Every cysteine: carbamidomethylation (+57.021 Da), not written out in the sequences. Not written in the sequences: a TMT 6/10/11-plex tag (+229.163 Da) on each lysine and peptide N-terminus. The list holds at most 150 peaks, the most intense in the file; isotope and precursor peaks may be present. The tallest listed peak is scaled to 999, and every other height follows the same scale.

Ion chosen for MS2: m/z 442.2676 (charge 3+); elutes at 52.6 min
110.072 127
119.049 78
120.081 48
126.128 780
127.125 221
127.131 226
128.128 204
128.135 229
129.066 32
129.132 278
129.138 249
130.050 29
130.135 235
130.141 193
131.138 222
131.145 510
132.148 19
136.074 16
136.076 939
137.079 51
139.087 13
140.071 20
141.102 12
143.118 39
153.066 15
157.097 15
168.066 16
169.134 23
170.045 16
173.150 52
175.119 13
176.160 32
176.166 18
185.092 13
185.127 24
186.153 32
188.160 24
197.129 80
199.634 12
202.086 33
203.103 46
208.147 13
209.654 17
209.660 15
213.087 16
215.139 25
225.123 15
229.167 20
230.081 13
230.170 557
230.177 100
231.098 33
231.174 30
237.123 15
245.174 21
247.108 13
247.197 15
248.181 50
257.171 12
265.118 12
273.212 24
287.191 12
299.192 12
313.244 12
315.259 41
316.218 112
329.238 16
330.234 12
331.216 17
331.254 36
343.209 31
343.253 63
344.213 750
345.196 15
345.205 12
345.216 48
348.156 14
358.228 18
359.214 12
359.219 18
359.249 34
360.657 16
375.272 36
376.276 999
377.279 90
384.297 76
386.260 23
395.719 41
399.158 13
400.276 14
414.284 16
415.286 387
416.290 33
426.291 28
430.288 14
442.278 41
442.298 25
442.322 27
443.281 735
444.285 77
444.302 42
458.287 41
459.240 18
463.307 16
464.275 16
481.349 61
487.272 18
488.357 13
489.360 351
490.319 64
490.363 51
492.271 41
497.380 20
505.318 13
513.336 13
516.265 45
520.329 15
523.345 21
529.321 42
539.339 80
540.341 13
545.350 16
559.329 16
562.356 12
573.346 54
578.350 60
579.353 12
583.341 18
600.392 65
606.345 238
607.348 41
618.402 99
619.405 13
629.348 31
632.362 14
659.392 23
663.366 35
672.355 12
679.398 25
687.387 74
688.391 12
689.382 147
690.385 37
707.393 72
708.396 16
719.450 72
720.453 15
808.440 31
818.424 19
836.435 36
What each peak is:
- 376.276: y1
- 136.076: immonium Y
- 126.128: reporter
- 344.213: b1
- 230.170: tag ion
- 131.145: reporter
- 415.286: a2
- 489.360: y2
- 129.132: reporter
- 129.138: reporter
- 606.345: b3
- 130.135: reporter
- 128.135: reporter
- 127.131: reporter
- 131.138: reporter
- 127.125: reporter
- 128.128: reporter
- 130.141: reporter
- 689.382: b4-H2O
- 316.218: a1
- 618.402: y3
- 377.279: y1 M+1
- 707.393: b4
- 719.450: y4
- 600.392: y3-H2O
- 578.350: a3
- 490.363: y2 M+1
- 137.079: immonium Y M+1
- 345.216: b1 M+1
- 203.103: int TE-CO
- 607.348: b3 M+1
- 690.385: b4-H2O M+1
- 836.435: b5
- 359.249: y1-NH3
- 231.098: int TE
- 416.290: a2 M+1
- 808.440: a5
- 231.174: tag ion M+1
- 679.398: a4
- 818.424: b5-H2O
- 132.148: reporter M+1
- 708.396: b4 M+1
- 213.087: int TE-H2O
- 237.123: int YT-CO
- 720.453: y4 M+1
- 619.405: y3 M+1
- 247.108: int YT-H2O
- 579.353: a3 M+1
- 265.118: int YT
Peptide call: NVYTEIK (95%)
Modified residues: only the fixed ones; Intensity explained: 71%; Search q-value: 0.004

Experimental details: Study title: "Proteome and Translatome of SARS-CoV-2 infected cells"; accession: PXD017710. The material is from Homo sapiens. Recorded for this sample: run type: fraction series; material: cells; fraction: 4. Enzyme: trypsin. Instrument: Q Exactive HF; fragmentation: HCD.